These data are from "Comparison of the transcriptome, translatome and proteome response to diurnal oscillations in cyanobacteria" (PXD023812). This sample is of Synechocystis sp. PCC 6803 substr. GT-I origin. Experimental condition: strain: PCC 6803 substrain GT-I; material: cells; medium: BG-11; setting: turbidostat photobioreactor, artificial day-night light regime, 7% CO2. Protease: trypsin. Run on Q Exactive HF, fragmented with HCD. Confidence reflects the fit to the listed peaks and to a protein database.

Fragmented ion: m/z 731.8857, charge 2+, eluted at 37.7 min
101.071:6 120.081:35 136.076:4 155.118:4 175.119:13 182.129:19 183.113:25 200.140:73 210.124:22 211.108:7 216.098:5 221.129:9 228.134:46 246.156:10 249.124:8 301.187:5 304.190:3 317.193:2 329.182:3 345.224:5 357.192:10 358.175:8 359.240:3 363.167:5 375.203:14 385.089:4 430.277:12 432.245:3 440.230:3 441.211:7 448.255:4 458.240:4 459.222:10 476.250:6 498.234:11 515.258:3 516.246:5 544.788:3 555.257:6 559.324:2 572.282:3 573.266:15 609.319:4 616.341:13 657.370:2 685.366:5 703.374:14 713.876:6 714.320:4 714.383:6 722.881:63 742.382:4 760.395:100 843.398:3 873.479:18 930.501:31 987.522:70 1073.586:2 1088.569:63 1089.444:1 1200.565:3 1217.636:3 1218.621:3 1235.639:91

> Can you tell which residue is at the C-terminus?
It is arginine (R).

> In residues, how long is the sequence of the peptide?
Residue count: 15.

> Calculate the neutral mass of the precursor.
The expression (m/z − 1.00728) × 2 evaluates to 1461.757 Da.

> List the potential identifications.
QVFTGGIGSGEAIAR
Probability correct: 99%
Competing matches: -

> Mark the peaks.
| m/z | ion |
|---|---|
| 760.40 | b8 |
| 1235.64 | y13 |
| 200.14 | a2 |
| 987.52 | y11 |
| 722.88 | parent-H2O^2 |
| 1088.57 | y12 |
| 228.13 | b2 |
| 120.08 | immonium F |
| 930.50 | y10 |
| 210.12 | b2-H2O |
| 873.48 | y9 |
| 573.27 | b6-NH3 |
| 703.37 | b7 |
| 375.20 | b3 |
| 616.34 | y6 |
| 175.12 | y1 |
| 430.28 | y4 |
| 459.22 | b4-NH3 |
| 357.19 | b3-H2O |
| 246.16 | y2 |
| 221.13 | internal FT-CO |
| 249.12 | internal FT |
| 358.18 | b3-NH3 |
| 211.11 | b2-NH3 |
| 101.07 | a1 |
| 476.25 | b4 |
| 516.25 | b5-NH3 |
| 216.10 | internal TGG |
| 363.17 | internal FTGG |
| 685.37 | b7-H2O |
| 458.24 | b4-H2O |
| 448.26 | a4 |
| 742.38 | b8-H2O |
| 609.32 | y13-H2O^2 |
| 329.18 | internal TGGI |
| 572.28 | b6-H2O |
| 1218.62 | y13-NH3 |
| 359.24 | y3 |
| 515.26 | b5-H2O |
| 544.79 | y12^2 |
| 559.32 | y5 |

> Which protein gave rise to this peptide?
Slr1537 protein (slr1537, P73422), residues 63 to 77.